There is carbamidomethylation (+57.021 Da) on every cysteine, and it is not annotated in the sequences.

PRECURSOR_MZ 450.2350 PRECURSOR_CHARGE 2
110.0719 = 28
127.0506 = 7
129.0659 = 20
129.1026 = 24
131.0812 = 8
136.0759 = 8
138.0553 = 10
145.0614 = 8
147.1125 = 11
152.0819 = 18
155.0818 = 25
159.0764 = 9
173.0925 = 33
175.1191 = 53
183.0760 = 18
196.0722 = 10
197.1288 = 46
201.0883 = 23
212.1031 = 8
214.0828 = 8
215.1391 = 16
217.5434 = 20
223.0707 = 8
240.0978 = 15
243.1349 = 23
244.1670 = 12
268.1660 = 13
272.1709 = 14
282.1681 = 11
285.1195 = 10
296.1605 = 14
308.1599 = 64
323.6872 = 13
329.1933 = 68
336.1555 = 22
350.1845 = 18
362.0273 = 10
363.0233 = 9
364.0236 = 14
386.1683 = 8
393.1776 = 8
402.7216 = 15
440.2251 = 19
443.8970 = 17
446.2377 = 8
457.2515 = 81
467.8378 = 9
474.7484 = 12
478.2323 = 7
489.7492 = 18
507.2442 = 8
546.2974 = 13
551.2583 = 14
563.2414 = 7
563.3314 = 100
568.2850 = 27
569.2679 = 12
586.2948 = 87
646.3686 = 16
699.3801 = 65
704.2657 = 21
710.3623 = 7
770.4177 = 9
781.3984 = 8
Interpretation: EALEQGPR
Certainty: confident, 99%
Lower-ranked matches: none
Modified residues: none
Formula: C37H62N12O14
Error: +5.1 ppm
Matched intensity: 39%
Bond coverage: 7 of 7
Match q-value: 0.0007
Source protein: GH3 domain-containing protein (GHDC, Q8N2G8)
Taxon: Homo sapiens
Observed mass: 898.455 Da
Fragment ions: 173.0925 -> a2; 175.1191 -> y1; 183.0760 -> b2-H2O; 201.0883 -> b2; 272.1709 -> y2; 296.1605 -> b3-H2O; 329.1933 -> y3; 440.2251 -> y4-NH3; 457.2515 -> y4; 568.2850 -> y5-H2O; 569.2679 -> y5-NH3; 586.2948 -> y5; 699.3801 -> y6; 770.4177 -> y7

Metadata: Origin (species): Homo sapiens. The enzyme used for digestion was trypsin. Instrument: Q Exactive; fragmentation: HCD.